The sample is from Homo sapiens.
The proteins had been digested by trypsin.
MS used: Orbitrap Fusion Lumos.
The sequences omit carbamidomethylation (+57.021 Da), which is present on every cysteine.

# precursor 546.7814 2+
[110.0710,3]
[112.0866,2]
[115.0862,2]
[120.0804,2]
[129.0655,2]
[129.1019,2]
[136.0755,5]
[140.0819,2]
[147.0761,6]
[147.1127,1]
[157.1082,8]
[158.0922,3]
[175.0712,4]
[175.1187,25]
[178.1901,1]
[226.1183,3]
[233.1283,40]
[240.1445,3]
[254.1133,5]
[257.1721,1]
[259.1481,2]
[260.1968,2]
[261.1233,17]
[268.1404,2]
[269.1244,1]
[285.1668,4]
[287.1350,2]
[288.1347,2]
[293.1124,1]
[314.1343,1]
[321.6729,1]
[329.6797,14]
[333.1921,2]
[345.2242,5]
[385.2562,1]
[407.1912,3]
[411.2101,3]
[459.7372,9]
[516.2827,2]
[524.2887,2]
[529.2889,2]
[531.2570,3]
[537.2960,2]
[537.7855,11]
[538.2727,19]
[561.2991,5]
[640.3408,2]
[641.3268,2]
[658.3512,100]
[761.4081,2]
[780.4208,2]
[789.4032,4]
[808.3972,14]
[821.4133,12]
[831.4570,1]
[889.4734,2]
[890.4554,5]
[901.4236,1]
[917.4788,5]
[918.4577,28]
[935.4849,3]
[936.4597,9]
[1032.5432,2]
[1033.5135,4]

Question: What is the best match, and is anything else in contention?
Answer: RQPYPFER (99%)

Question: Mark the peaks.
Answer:
Imm-R-NH3	112.0866
Imm-F	120.0804
Imm-Y	136.0755
y1-H2O	157.1082
y1-NH3	158.0922
y1	175.1187
a2	257.1721
b2-NH3	268.1404
b2	285.1668
y2-NH3	287.1350
b5 2+	321.6729
y4-NH3	531.2570
precursor-NH3 2+	538.2727
a6	761.4081
b6	789.4032
y6	808.3972
b7-NH3	901.4236
y7	936.4597
Apparently also in the isolation window: SSPYPTDVAR, charge 2, m/z 546.77; its peaks: b2 175.0712, y3 345.2242, y5 561.2991, y6 658.3512, y7 821.4133